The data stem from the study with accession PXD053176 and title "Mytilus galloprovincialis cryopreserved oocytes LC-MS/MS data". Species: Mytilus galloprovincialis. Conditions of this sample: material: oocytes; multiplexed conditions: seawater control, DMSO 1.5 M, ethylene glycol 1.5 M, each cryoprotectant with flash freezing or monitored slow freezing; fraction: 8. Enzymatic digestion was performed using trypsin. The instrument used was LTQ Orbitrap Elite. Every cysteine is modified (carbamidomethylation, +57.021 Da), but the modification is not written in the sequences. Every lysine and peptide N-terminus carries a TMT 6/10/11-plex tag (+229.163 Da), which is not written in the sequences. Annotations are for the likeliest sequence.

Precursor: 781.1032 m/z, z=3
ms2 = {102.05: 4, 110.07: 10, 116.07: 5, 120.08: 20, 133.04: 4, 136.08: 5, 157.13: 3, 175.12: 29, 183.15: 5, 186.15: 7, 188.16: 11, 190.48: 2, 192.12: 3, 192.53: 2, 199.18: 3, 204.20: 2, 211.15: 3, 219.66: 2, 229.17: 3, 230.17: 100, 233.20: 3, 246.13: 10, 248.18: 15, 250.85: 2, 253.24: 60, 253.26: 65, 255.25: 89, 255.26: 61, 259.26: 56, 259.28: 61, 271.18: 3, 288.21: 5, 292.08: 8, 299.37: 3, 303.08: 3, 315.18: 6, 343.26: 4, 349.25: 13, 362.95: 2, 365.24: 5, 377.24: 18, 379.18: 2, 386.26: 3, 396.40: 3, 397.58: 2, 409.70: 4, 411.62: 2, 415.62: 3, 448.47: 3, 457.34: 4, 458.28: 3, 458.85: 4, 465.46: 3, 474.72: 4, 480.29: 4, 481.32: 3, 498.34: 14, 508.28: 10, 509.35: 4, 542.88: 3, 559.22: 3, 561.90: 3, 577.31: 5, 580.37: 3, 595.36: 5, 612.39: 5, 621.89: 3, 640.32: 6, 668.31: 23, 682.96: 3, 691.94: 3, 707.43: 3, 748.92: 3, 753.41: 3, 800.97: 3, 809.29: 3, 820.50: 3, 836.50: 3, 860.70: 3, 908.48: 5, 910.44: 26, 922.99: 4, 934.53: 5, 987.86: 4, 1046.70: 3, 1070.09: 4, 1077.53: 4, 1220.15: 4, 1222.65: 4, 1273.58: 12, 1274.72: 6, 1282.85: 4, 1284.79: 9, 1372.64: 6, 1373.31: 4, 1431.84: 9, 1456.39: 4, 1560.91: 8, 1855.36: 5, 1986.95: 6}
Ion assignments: 102.05 = Imm-E, 120.08 = Imm-F, 133.04 = Imm-C(cam), 175.12 = y1, 230.17 = tag ion, 271.18 = y2-NH3, 288.21 = y2, 349.25 = a1, 377.24 = b1, 480.29 = a2, 481.32 = y4-NH3, 498.34 = y4, 508.28 = b2, 595.36 = y5-NH3, 612.39 = y5, 640.32 = a3, 668.31 = b3, 707.43 = y10-H2O++, 910.44 = b5, 1273.58 = b8, 1284.79 = y9, 1372.64 = b9, 1560.91 = y11
Candidate: FMCLEFSEVKNPLLR
Certainty: 99%
PTMs: only the fixed ones; Formula: C101[13C]8H175N23[15N]2O27S2; Calculated monoisotopic mass: 2340.2740 Da; Cleavages seen: 12 of 14; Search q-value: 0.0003; Measured neutral mass: 2340.288 Da; Order not fixed by the main ion series: S7-E8, P12-L13